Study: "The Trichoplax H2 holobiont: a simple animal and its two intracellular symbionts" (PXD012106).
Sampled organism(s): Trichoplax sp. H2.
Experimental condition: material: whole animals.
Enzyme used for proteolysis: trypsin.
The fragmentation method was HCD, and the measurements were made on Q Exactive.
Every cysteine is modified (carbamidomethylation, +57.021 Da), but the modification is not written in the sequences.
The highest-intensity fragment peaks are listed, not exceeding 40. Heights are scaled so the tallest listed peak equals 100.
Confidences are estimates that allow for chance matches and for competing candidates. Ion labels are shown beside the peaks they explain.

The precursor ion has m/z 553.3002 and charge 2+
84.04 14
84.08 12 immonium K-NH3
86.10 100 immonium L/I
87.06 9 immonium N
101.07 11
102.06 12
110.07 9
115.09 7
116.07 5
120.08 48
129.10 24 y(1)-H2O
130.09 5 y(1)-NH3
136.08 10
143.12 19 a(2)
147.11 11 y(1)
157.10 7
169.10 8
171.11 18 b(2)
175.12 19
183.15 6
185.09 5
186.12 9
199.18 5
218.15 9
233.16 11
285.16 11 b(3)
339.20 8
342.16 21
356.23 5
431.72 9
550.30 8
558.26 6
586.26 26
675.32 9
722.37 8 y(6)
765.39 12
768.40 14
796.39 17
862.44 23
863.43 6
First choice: IGNVLDVTM(+15.99)K 90%
Modifications: oxidation on M9
Calculated mass: 1104.5849 Da
Error: +0.9 ppm
Cleavages seen: 4 of 9
Stretches of unproven order: I1-G2, L5-M9
Likely co-fragmented peptide: GRENEPLPSQFIDR (3+), giving y(1) 175.12, y(4) 550.30, b(5) 586.26, y(6) 765.39, b(7) 796.39, y(7) 862.44